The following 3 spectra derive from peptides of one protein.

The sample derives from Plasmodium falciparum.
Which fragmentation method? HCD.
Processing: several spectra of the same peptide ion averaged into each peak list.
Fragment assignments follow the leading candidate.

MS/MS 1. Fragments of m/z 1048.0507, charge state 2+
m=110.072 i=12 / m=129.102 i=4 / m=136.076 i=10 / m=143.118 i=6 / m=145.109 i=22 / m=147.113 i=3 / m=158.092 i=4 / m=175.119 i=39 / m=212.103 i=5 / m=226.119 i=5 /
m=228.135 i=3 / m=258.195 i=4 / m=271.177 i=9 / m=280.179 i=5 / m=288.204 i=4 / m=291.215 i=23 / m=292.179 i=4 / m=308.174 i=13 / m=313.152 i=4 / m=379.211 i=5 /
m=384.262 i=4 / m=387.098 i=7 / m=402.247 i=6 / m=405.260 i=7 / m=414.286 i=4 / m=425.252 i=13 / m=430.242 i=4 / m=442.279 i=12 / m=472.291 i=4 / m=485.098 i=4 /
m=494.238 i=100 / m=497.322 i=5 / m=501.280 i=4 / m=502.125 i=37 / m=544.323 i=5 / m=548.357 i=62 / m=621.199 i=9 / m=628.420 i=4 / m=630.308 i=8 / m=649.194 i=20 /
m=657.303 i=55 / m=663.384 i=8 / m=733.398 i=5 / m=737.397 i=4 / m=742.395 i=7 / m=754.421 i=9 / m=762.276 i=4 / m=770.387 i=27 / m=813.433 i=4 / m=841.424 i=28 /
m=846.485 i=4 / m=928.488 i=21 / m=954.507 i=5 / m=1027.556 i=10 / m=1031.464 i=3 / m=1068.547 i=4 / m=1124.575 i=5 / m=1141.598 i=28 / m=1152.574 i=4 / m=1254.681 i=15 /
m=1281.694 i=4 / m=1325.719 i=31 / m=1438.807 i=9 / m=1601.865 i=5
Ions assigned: 175.12 = y1+ +R, 288.20 = y2+ +L, 442.28 = y4+ +PG, 754.42 = y7+ +PNT, 928.49 = y9+ +SS, 1027.56 = y10+ +V, 1141.60 = y11+ +N, 1325.72 = y13+ +AI, 1438.81 = y14+ +I, 1601.87 = y15+ +Y, 308.17 = b1+ +(+144.10)-Y, 379.21 = b2+ +A, 494.24 = b3+ +D, 657.30 = b4+ +Y, 770.39 = b5+ +I, 841.42 = b6+ +A, 954.51 = b7+ +I, 1068.55 = b8+ +N, 158.09 = y1-NH3+, 271.18 = y2-NH3+, 425.25 = y4-NH3+, 737.40 = y7-NH3+, 1124.58 = y11-NH3+, 280.18 = a1+, 742.40 = a5+, 813.43 = a6+, 212.10 = int. PN, 228.14 = int. IN, 313.15 = int. PNT, 136.08 = imm. Y, 145.11 = intact tag
Hits:
1. (+144.10)-YADYIAINVSSPNTPGLR (0.99)

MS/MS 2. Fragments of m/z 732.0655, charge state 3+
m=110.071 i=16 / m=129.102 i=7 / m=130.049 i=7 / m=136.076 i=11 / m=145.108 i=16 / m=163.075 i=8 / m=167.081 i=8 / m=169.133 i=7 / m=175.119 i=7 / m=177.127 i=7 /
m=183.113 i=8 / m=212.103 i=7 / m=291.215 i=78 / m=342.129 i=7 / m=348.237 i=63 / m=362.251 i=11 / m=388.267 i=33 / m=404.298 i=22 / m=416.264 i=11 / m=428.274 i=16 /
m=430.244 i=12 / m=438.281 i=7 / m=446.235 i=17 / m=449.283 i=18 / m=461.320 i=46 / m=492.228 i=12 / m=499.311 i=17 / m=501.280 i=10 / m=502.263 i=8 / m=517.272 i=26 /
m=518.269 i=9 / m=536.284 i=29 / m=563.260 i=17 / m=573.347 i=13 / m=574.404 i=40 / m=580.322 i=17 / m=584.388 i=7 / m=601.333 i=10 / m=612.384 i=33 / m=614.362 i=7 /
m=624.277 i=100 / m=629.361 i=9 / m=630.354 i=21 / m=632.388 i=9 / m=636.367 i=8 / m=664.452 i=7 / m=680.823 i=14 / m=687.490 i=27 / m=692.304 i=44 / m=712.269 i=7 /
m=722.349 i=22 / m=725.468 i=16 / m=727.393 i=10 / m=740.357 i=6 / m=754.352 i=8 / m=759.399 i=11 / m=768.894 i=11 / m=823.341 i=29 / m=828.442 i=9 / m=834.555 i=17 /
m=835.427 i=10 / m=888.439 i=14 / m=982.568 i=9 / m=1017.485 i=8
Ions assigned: 291.22 = y1+ +K(+144.10), 348.24 = y2+ +G, 461.32 = y3+ +L, 574.40 = y4+ +L, 687.49 = y5+ +L, 834.56 = y6+ +F, 536.28 = b3+ +(+144.10)-YID, 722.35 = b5+ +GE, 835.43 = b6+ +I, 624.28 = b9++ +C(+57.02)HD, 680.82 = b10++ +L, 754.35 = b11++ +F, 518.27 = b3-H2O+, 110.07 = imm. H, 136.08 = imm. Y, 145.11 = intact tag
Hits:
1. (+144.10)-YIDGEIC(+57.02)HDLFLLLGK(+144.10) (0.99)

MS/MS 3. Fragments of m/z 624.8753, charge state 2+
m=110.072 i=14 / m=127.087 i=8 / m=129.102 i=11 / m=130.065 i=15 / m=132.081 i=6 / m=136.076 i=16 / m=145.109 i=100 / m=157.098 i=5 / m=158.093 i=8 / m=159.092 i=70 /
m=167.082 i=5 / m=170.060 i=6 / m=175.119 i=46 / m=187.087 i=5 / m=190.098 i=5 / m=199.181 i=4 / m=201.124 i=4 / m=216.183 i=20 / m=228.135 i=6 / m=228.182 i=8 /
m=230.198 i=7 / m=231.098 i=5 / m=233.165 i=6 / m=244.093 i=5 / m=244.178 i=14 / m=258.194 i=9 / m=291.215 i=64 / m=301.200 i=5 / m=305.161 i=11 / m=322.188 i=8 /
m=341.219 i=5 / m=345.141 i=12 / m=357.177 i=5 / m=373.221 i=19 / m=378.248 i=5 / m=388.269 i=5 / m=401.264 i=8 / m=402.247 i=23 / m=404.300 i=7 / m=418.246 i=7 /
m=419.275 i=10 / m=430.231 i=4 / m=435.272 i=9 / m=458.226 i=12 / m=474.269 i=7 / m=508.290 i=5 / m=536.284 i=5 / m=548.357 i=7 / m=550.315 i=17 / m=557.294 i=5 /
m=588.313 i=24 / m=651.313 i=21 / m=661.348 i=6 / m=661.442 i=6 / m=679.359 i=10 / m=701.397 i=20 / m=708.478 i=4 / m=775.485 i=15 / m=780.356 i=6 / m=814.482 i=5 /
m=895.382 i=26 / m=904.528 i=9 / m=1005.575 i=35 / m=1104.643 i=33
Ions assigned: 175.12 = y1+ +R, 322.19 = y2+ +F, 435.27 = y3+ +L, 548.36 = y4+ +I, 661.44 = y5+ +L, 775.49 = y6+ +N, 904.53 = y7+ +E, 1005.58 = y8+ +T, 244.18 = b1+ +(+144.10)-V, 474.27 = b3+ +TE, 588.31 = b4+ +N, 701.40 = b5+ +L, 814.48 = b6+ +I, 158.09 = y1-NH3+, 305.16 = y2-NH3+, 418.25 = y3-NH3+, 216.18 = a1+, 341.22 = int. NLI, 345.14 = int. TEN, 357.18 = int. ENL, 458.23 = int. TENL, 145.11 = intact tag
Hits:
1. (+144.10)-VTENLILFR (0.99)

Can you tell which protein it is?
Dihydroorotate dehydrogenase (quinone), mitochondrial (PFF0160c, Q08210).

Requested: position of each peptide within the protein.
YIDGEICHDLFLLLGK (178-193), VTENLILFR (286-294), YADYIAINVSSPNTPGLR (335-352).

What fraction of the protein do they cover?
Coverage 8% (43/569 residues).